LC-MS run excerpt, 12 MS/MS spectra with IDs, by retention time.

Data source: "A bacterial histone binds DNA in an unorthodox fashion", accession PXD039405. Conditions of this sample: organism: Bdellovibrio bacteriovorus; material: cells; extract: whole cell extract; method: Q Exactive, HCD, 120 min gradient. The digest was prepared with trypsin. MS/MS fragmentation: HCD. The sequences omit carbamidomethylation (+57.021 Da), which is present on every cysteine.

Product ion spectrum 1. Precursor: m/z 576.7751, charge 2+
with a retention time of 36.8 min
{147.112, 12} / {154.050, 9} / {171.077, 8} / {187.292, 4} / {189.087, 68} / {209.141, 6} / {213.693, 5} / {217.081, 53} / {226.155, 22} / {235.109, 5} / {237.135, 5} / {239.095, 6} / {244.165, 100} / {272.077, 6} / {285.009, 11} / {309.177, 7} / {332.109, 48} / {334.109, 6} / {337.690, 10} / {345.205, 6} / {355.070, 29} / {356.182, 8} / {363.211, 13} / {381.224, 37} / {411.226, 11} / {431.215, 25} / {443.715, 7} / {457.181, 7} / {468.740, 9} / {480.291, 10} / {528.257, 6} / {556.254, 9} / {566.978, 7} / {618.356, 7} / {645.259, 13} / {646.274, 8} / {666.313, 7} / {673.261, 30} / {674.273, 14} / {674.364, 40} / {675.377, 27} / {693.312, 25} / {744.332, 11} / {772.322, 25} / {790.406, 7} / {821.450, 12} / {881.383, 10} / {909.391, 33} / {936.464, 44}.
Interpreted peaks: 147.11 = y1, 244.17 = y2, 381.22 = y3, 480.29 = y4, 309.18 = y5++, 674.36 = y6, 337.69 = y6++, 821.45 = y7, 411.23 = y7++, 936.46 = y8, 468.74 = y8++, 217.08 = b2, 332.11 = b3, 673.26 = b6, 772.32 = b7, 909.39 = b8, 226.16 = y2-H2O, 363.21 = y3-H2O, 189.09 = a2, 645.26 = a6, 744.33 = a7, 881.38 = a8, 209.14 = HV-CO internal, 237.14 = HV internal, 431.22 = GHVH internal, 457.18 = DFGH internal
Sequence: SEDFGHVHPK (confidence 99%)
PTMs: none
Mass error: -0.3 ppm
Neutral mass: 1151.536 Da
Stretches of unproven order: S1-E2

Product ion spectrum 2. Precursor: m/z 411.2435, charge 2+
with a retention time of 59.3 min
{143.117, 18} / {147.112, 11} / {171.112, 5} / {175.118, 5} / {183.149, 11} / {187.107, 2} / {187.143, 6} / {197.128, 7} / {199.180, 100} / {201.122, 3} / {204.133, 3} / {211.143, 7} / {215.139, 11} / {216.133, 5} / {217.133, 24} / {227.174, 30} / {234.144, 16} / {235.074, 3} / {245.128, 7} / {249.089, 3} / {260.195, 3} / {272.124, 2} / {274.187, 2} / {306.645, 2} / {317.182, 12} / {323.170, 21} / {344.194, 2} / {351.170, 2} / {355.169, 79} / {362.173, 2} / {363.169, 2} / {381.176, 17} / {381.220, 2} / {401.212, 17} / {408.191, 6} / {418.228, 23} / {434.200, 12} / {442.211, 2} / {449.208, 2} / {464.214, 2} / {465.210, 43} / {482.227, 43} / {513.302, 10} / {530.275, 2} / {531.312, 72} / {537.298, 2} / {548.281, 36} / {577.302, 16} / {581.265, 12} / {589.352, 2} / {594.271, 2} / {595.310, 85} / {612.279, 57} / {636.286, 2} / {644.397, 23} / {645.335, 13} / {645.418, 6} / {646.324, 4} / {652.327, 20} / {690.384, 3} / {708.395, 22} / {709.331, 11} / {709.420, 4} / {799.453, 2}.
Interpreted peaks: 147.11 = y1, 234.14 = y2, 381.18 = y3, 482.23 = y4, 595.31 = y5, 708.40 = y6, 227.17 = b2, 216.13 = y2-H2O, 317.18 = y3-CH4SO, 363.17 = y3-H2O, 418.23 = y4-CH4SO, 464.21 = y4-H2O, 531.31 = y5-CH4SO, 577.30 = y5-H2O, 644.40 = y6-CH4SO, 690.38 = y6-H2O, 199.18 = a2, 187.14 = LT-CO internal, 197.13 = LT-H2O internal, 215.14 = LT internal, 235.07 = M(ox)S internal, 249.09 = TM(ox) internal, 362.17 = LTM(ox) internal, 449.21 = LTM(ox)S internal
Sequence: LLLTM(ox)SK (confidence 99%)
PTMs: oxidation on M5
Mass error: -0.5 ppm
Protein: Phospholipase D family protein (Bd1516, Q6MMV7)
Neutral mass: 820.472 Da
Stretches of unproven order: none
Probable second peptide in the scan: LPFGGM(ox)GK (2+), giving 204.13 = y2, 211.14 = b2, 351.17 = y3, 408.19 = y4, 465.21 = y5, 612.28 = y6, 709.33 = y7

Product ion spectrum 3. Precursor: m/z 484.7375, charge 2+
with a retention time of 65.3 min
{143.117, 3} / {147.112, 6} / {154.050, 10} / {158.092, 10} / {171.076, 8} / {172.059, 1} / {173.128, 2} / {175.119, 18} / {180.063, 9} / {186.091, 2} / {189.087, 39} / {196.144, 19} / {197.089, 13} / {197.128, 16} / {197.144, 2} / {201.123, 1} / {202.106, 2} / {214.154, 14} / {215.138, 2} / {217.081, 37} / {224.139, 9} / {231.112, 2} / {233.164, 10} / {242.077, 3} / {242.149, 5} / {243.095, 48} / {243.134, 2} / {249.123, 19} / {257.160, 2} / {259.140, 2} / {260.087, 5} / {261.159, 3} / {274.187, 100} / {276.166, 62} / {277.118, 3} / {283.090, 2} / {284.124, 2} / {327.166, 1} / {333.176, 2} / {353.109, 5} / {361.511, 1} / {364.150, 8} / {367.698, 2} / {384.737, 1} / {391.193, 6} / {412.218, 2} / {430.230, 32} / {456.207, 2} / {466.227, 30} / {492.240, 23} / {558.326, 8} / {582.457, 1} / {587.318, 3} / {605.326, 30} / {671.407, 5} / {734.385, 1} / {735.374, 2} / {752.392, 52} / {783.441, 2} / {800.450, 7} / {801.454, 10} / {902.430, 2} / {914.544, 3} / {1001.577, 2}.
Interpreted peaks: 175.12 = y1, 276.17 = y2, 391.19 = y3, 492.24 = y4, 605.33 = y5, 752.39 = y6, 217.08 = b2, 364.15 = b3, 158.09 = y1-NH3, 259.14 = y2-NH3, 587.32 = y5-H2O, 734.39 = y6-H2O, 367.70 = y6-H2O++, 189.09 = a2
Sequence: SEFLTDTR (confidence 99%)
PTMs: none
Mass error: -0.6 ppm
Protein: Large ribosomal subunit assembly factor BipA (typA, Q6MRF0)
Neutral mass: 967.460 Da
Stretches of unproven order: S1-E2

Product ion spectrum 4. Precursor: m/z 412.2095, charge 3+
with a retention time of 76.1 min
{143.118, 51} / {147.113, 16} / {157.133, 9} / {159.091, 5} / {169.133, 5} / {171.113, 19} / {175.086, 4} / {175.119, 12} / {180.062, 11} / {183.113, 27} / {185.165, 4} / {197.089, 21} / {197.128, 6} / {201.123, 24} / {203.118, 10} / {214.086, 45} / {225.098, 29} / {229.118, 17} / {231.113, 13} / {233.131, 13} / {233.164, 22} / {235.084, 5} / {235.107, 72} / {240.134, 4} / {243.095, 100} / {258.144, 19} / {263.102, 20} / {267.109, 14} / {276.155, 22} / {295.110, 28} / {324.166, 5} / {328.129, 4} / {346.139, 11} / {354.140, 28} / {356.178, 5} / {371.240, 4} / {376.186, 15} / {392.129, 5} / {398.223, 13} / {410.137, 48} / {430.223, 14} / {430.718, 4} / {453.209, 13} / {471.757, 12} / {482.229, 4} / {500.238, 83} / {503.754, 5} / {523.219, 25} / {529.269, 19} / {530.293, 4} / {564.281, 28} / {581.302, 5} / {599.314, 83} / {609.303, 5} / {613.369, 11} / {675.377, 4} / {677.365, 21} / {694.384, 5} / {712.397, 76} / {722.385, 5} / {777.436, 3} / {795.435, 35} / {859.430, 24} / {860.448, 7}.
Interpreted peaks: 147.11 = y1, 276.16 = y2, 599.31 = y5, 712.40 = y6, 859.43 = y7, 430.22 = y7++, 503.75 = y8++, 229.12 = b2, 376.19 = b3, 523.22 = b4, 258.14 = y2-H2O, 581.30 = y5-H2O, 694.38 = y6-H2O, 795.44 = y7-CH4SO, 398.22 = y7-CH4SO++, 471.76 = y8-CH4SO++, 201.12 = a2, 324.17 = VSH internal, 354.14 = SHE internal, 410.14 = DFM(ox) internal, 453.21 = VSHE internal
Sequence: LDFM(ox)IVSHEK (confidence 99%)
PTMs: oxidation on M4
Mass error: +0.3 ppm
Protein: Protein translocase subunit SecD (secD, Q6MKZ2)
Neutral mass: 1233.607 Da
Stretches of unproven order: L1-D2, V6-H8

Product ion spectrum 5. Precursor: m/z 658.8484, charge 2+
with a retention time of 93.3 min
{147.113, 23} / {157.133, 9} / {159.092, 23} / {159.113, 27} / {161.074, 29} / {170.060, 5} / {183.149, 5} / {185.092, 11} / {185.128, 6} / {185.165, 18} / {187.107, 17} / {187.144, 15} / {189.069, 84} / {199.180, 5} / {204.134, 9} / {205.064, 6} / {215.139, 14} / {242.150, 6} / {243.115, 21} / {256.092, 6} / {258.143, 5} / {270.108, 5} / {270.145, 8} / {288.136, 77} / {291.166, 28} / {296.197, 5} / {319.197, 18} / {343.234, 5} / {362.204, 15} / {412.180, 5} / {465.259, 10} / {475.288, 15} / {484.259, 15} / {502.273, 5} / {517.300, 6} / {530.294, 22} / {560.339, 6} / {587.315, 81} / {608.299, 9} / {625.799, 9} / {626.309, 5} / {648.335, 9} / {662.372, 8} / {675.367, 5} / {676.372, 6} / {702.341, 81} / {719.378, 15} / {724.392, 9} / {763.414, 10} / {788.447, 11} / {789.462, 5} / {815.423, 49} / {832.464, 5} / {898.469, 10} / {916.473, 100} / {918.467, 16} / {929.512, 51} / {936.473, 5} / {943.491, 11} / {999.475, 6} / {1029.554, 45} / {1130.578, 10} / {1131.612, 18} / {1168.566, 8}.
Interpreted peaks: 147.11 = y1, 204.13 = y2, 291.17 = y3, 362.20 = y4, 530.29 = y6, 587.32 = y7, 702.34 = y8, 815.42 = y9, 916.47 = y10, 1029.55 = y11, 189.07 = b2, 288.14 = b3, 502.27 = b5, 187.11 = y2-NH3, 898.47 = y10-H2O, 484.26 = b5-H2O, 161.07 = a2, 187.14 = IT-CO internal, 215.14 = IT internal, 270.11 = DGP internal
Sequence: GMVITIDGPAASGK (confidence 99%)
PTMs: none
Mass error: +1.3 ppm
Protein: Cytidylate kinase (cmk, Q6MP09)
Neutral mass: 1315.682 Da
Stretches of unproven order: G1-M2, P9-A10
Probable second peptide in the scan: LAGADVIDTAQIK (2+), giving 185.13 = b2, 242.15 = b3, 560.34 = y5, 675.37 = y6, 788.45 = y7

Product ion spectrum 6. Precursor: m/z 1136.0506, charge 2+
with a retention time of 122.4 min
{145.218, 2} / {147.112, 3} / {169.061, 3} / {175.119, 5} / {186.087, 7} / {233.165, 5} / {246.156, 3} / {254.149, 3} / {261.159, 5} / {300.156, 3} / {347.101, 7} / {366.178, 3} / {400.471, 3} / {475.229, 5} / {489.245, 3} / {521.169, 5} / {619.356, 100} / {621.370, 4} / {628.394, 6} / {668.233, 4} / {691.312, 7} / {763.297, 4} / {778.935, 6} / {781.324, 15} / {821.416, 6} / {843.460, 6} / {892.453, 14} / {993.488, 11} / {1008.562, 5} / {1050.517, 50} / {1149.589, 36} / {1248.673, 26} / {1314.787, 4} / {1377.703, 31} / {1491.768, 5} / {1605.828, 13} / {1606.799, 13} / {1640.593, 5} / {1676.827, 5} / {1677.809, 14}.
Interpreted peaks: 175.12 = y1, 246.16 = y2, 619.36 = y5, 821.42 = y7, 892.45 = y8, 993.49 = y9, 1050.52 = y10, 1149.59 = y11, 1377.70 = y13, 1605.83 = y15, 261.16 = b2, 781.32 = b7, 233.17 = a2, 300.16 = ADI internal, 347.10 = CAD internal
Sequence: IFSSCADIEVVGTASDPYIAR (confidence 99%)
PTMs: only the fixed ones
Mass error: -1.0 ppm
Protein: Protein-glutamate methylesterase/protein-glutamine glutaminase (cheB, P62635)
Neutral mass: 2270.087 Da
Stretches of unproven order: I1-F2, S3-A6, E9-V10, S15-D16, P17-I19

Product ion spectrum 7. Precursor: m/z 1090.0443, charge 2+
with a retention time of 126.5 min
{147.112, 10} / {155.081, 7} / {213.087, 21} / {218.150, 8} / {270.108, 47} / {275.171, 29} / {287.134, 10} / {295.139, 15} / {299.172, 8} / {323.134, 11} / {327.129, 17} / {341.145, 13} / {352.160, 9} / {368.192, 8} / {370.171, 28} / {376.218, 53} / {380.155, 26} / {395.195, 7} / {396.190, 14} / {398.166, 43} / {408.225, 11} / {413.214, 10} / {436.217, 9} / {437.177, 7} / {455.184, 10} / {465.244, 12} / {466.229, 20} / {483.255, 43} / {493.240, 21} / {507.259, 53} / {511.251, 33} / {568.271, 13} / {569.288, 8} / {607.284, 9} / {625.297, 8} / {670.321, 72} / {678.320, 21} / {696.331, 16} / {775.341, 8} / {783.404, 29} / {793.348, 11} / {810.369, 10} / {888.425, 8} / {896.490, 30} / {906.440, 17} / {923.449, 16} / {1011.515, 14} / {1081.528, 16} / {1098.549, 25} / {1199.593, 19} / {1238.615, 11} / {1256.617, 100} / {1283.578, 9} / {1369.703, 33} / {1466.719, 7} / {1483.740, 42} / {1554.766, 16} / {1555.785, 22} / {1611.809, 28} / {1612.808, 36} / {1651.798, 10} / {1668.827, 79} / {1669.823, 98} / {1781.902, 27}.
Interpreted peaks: 147.11 = y1, 218.15 = y2, 275.17 = y3, 376.22 = y4, 507.26 = y5, 670.32 = y6, 783.40 = y7, 896.49 = y8, 1011.52 = y9, 1098.55 = y10, 1199.59 = y11, 1256.62 = y12, 1369.70 = y13, 1483.74 = y14, 1554.77 = y15, 1611.81 = y16, 1668.83 = y17, 1781.90 = y18, 155.08 = b2, 270.11 = b3, 327.13 = b4, 398.17 = b5, 511.25 = b6, 568.27 = b7, 625.30 = b8, 696.33 = b9, 810.37 = b10, 923.45 = b11, 1081.53 = b13, 1283.58 = b15, 1238.62 = y12-H2O, 1466.72 = y14-NH3, 1651.80 = y17-NH3, 380.16 = b5-H2O, 493.24 = b6-H2O, 607.28 = b8-H2O, 678.32 = b9-H2O, 793.35 = b10-NH3, 370.17 = a5, 483.26 = a6, 213.09 = PD internal, 299.17 = ANL internal, 341.15 = PDGA internal, 1612.81 = y16 M+1, 1669.82 = y17 M+1
Sequence: GPDGALGGANLGTSDLLYMTGAK (confidence 99%)
PTMs: none
Mass error: +5.2 ppm
Protein: Porin (B9G79_16030, A0A1Z3NC01)
Neutral mass: 2178.074 Da
Stretches of unproven order: G1-P2

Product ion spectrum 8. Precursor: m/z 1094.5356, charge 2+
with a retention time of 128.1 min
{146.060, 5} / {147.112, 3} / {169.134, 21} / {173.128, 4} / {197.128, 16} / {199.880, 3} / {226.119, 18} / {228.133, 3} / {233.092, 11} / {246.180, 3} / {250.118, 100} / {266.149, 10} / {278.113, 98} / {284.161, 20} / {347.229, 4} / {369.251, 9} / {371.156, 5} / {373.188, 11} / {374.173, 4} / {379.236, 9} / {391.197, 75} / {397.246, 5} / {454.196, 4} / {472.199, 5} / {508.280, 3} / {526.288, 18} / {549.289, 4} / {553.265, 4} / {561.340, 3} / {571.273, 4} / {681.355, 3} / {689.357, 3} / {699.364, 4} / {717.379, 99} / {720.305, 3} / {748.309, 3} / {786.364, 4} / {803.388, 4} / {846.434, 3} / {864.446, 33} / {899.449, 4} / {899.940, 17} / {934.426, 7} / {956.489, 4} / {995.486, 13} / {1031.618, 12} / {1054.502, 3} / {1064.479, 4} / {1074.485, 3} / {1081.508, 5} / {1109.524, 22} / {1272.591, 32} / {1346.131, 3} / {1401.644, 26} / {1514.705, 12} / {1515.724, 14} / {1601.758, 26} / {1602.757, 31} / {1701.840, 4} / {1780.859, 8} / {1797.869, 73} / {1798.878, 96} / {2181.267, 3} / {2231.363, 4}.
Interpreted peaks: 147.11 = y1, 246.18 = y2, 347.23 = y3, 549.29 = y5, 717.38 = y7, 864.45 = y8, 995.49 = y9, 1109.52 = y10, 1272.59 = y11, 1401.64 = y12, 1514.71 = y13, 1601.76 = y14, 1797.87 = y16, 899.45 = y16++, 278.11 = b2, 391.20 = b3, 699.36 = y7-H2O, 846.43 = y8-H2O, 1780.86 = y16-NH3, 373.19 = b3-H2O, 374.17 = b3-NH3, 250.12 = a2, 169.13 = PV-CO internal, 197.13 = PV internal, 266.15 = PVS-H2O internal, 284.16 = PVS internal, 371.16 = PASD internal, 397.25 = IPVS internal, 526.29 = PVSIE internal, 571.27 = PASDTV internal, 1602.76 = y14 M+1, 1798.88 = y16 M+1
Sequence: NYIPVSIEYNMFPASDTVK (confidence 99%)
PTMs: none
Mass error: +0.4 ppm
Protein: Uncharacterized protein (B9G79_10965, A0A1Z3N9B5)
Neutral mass: 2187.057 Da
Stretches of unproven order: N1-Y2, P4-V5, P13-A14, S15-D16

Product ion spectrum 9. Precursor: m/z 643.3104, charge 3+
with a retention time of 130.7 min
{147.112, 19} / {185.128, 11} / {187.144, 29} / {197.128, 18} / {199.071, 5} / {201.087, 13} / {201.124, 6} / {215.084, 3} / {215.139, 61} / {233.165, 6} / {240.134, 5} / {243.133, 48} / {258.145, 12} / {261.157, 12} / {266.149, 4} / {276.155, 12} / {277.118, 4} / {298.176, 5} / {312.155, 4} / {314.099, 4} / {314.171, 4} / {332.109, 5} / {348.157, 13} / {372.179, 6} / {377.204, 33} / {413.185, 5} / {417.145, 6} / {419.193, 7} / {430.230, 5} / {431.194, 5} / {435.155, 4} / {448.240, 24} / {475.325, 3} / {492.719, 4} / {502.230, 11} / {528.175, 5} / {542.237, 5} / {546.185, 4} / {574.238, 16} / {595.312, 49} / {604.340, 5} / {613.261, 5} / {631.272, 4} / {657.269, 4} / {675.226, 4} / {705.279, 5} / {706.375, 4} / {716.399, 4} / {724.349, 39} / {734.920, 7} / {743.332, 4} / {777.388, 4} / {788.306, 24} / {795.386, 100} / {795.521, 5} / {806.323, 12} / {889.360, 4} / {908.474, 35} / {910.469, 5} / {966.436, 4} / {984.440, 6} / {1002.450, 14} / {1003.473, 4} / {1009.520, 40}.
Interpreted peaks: 147.11 = y1, 276.16 = y2, 377.20 = y3, 448.24 = y4, 595.31 = y5, 724.35 = y6, 795.39 = y7, 908.47 = y8, 1009.52 = y9, 243.13 = b2, 372.18 = b3, 574.24 = b5, 705.28 = b6, 806.32 = b7, 258.15 = y2-H2O, 430.23 = y4-H2O, 777.39 = y7-H2O, 788.31 = b7-H2O, 1002.45 = b9-H2O, 215.14 = a2, 185.13 = LA internal, 201.09 = AE internal, 277.12 = EF internal, 314.10 = ESD-H2O internal, 314.17 = LAE internal, 332.11 = ESD internal, 348.16 = AEF internal, 419.19 = AEFA internal, 435.16 = SDMT internal
Sequence: LEESDMTLTLAEFATEK (confidence 99%)
PTMs: none
Mass error: -2.0 ppm
Protein: Transporter (Bd3770, Q6MGZ4)
Neutral mass: 1926.909 Da
Stretches of unproven order: L1-E2, S4-D5

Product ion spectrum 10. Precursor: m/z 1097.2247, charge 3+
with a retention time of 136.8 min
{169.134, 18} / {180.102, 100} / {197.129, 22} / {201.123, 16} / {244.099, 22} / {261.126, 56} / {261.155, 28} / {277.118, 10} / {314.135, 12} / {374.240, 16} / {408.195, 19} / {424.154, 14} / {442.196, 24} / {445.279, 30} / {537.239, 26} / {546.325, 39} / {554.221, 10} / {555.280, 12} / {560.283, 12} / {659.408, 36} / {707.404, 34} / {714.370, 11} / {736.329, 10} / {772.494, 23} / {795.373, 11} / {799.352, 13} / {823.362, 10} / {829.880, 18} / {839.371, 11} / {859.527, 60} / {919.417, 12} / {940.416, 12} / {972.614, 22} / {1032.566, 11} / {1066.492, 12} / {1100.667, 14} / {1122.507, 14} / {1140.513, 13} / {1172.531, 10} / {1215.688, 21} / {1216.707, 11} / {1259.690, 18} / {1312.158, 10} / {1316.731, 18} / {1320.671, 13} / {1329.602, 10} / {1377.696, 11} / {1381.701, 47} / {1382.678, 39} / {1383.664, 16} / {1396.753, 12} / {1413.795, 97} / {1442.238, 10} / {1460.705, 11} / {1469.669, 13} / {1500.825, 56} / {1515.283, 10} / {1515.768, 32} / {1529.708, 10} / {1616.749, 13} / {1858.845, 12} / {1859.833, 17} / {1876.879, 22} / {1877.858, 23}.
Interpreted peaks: 261.16 = y2, 374.24 = y3, 445.28 = y4, 546.33 = y5, 659.41 = y6, 772.49 = y7, 859.53 = y8, 972.61 = y9, 1100.67 = y10, 1215.69 = y11, 1316.73 = y12, 1413.80 = y13, 707.40 = y13++, 1500.83 = y14, 1320.67 = y25++, 261.13 = b2, 408.20 = b3, 537.24 = b4, 795.37 = b14++, 1876.88 = b17, 1396.75 = y13-NH3, 1312.16 = y25-NH3++, 197.13 = b2-CH4SO, 919.42 = b8-H2O, 829.88 = b15-H2O++, 1858.85 = b17-H2O, 201.12 = SL internal, 277.12 = FE internal, 314.14 = PTD internal, 424.15 = M(ox)FE internal, 442.20 = PTDQ internal, 555.28 = PTDQL internal, 1859.83 = b17-H2O M+1
Sequence: LM(ox)FELTDAVSHAEESLSPTDQLSLLTALNK (confidence 99%)
PTMs: oxidation on M2
Mass error: +2.7 ppm
Protein: Biotin--synthetase (birA, Q6MJL2)
Neutral mass: 3288.652 Da
Stretches of unproven order: L1-M2, T6-E14, S15-L16, N29-K30

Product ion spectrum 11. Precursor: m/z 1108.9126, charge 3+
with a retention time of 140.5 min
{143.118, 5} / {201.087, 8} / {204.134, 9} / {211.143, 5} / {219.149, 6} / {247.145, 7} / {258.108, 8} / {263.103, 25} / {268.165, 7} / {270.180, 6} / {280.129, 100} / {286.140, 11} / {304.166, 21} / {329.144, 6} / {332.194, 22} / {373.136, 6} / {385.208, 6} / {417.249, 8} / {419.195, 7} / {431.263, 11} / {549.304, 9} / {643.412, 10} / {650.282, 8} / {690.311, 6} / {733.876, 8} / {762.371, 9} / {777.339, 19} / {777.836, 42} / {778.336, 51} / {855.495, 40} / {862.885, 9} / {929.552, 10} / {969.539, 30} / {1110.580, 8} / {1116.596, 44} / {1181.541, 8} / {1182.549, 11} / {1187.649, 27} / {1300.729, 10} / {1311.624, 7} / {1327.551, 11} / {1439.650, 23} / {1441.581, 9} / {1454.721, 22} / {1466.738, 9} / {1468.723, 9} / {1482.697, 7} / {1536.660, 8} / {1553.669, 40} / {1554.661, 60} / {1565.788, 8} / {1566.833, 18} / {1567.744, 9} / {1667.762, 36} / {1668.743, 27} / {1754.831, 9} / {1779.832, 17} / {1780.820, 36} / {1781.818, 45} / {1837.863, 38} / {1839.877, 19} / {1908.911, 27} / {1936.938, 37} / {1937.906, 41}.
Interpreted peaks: 204.13 = y2, 332.19 = y4, 431.26 = y5, 643.41 = y7, 855.50 = y9, 969.54 = y10, 1116.60 = y11, 1187.65 = y12, 1300.73 = y13, 929.55 = b9, 1466.74 = b14, 733.88 = b14++, 211.14 = b2-NH3, 268.17 = b3-NH3
Sequence: KVGFDVIGLSSEYAVAEQMLAFNPDLVVGAGK (confidence 90%)
PTMs: none
Mass error: +1.4 ppm
Protein: Protein containing CheY-like receiver (B9G79_06920, A0A1Z3N764)
Neutral mass: 3323.716 Da
Stretches of unproven order: K1-L9, S10-A14, V15-M19, P24-D25, L26-V27, G29-A30, G31-K32

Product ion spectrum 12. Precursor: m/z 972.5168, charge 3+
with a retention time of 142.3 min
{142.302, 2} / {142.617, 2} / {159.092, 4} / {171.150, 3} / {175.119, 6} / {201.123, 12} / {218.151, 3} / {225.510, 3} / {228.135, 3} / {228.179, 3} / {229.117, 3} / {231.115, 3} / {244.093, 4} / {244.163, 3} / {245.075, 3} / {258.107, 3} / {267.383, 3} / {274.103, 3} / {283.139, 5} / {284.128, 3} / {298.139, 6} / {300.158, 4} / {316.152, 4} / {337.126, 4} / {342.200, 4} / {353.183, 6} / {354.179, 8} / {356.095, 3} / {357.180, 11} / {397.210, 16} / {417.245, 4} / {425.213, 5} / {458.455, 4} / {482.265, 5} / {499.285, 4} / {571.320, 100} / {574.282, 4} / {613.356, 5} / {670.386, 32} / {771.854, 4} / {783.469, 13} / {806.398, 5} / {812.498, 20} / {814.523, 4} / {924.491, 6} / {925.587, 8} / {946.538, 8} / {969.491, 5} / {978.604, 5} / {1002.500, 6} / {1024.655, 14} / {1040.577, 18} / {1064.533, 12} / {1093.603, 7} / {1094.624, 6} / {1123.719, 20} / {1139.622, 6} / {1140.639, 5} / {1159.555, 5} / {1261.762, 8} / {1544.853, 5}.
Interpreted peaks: 218.15 = y2, 417.25 = y5, 571.32 = y7, 783.47 = y9, 1040.58 = y11, 1139.62 = y12, 201.12 = b2, 613.36 = b6, 670.39 = b7, 482.27 = b5-H2O, 228.14 = GIG internal, 283.14 = PGGA internal, 300.16 = LEG internal, 354.18 = PGGAA internal, 357.18 = VEQ internal, 425.21 = PGGAAA internal
Sequence: LSLEGIGATLSSQDGFTVVEQLVPGGAAAK (confidence 90%)
PTMs: none
Mass error: -0.1 ppm
Neutral mass: 2914.529 Da
Stretches of unproven order: L1-S2, L3-I6, A8-V18, E20-Q21, L22-V23, P24-G25, G26-A28, A29-K30